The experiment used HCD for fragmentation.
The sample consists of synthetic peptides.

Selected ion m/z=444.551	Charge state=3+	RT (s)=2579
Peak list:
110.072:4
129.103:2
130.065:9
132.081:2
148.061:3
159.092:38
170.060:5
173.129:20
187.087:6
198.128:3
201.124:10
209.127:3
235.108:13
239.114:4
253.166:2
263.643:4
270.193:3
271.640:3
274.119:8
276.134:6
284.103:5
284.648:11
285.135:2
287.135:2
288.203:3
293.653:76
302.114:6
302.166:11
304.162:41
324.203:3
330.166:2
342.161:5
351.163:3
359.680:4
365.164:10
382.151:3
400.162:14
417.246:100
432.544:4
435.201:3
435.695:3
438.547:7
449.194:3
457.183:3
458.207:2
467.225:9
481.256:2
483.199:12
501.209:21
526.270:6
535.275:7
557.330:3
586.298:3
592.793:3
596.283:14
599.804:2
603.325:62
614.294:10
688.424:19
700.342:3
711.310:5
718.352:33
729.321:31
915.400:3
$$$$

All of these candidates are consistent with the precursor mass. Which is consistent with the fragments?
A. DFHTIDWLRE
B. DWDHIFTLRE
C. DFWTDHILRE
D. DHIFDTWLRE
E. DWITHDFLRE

Selected: A, DFHTIDWLRE. b and y ion matches: 17 for A, 8 for B, 8 for C, 11 for D and 8 for E.

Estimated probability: 99%
Ion assignments: 417.25 y3, 293.65 y4-NH3^2, 603.33 y4, 304.16 y2, 159.09 Imm-W, 718.35 y5, 729.32 b6, 501.21 b4, 596.28 b5-H2O, 400.16 b3, 235.11 a2, 483.20 b4-H2O, 302.17 y4^2, 614.29 b5, 365.16 b6^2, 467.23 internal HTID, 274.12 internal DW-CO, 535.28 y8^2, 438.55 prec-H2O^3, 526.27 y8-H2O^2, 302.11 internal DW, 711.31 b6-H2O, 110.07 Imm-H, 239.11 internal HT, 359.68 y5^2, 148.06 y1, 449.19 b7-H2O^2, 592.79 b9^2, 209.13 y3^2, 915.40 b7, 700.34 y5-H2O, 382.15 b3-H2O, 586.30 y4-NH3, 351.16 y5-NH3^2, 270.19 internal LR, 287.14 y2-NH3, 599.80 y9-H2O^2, 458.21 b7^2, 285.14 internal FH, 330.17 internal TID